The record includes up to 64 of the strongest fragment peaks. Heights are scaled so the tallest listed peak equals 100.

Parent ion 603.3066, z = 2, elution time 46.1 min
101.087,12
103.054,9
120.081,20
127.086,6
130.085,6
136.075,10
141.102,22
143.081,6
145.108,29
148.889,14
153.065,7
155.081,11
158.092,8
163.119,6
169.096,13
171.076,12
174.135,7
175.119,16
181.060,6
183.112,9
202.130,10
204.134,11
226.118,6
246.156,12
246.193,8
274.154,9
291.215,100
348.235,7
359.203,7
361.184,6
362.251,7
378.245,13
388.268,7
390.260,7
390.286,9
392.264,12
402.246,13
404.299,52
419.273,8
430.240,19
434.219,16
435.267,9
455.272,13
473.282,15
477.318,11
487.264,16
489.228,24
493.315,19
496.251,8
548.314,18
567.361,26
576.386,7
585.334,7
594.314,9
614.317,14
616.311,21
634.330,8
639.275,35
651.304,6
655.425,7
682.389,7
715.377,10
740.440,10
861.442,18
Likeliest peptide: [iTRAQ4plex]-GLDGAVDMGAR
Match probability: 90%
Mods: an iTRAQ 4-plex tag on the N-terminus; Theoretical neutral mass: 1204.5992 Da; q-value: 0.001; Neutral mass: 1204.599 Da; Residues the ladder does not order: L2-D3, A5-D7, M8-G9
Fragment assignments:
175.119	y1 +R
246.156	y2 +A
434.219	y4 +MG
202.130	b1 +[iTRAQ4plex]-G
430.240	b3 +LD
487.264	b4 +G
158.092	y1-NH3
174.135	a1
402.246	a3
145.108	cleaved tag

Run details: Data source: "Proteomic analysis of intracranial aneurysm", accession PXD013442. The analysed material came from Homo sapiens. The study examines the proteomic basis of intracranial aneurysm formation, rupture and subsequent cerebral vasospasm. Pooled brain vessel tissue and serum from three patient subgroups with intracranial aneurysm and a control group without cerebrovascular disorder were compared by iTRAQ labelling, with each run holding all four groups. Sample details: material: brain vessel tissue; groups in itraq mix: control and three intracranial aneurysm subgroups (pooled). Proteins were cut into peptides with trypsin. How were the spectra acquired? On LTQ Orbitrap, using HCD.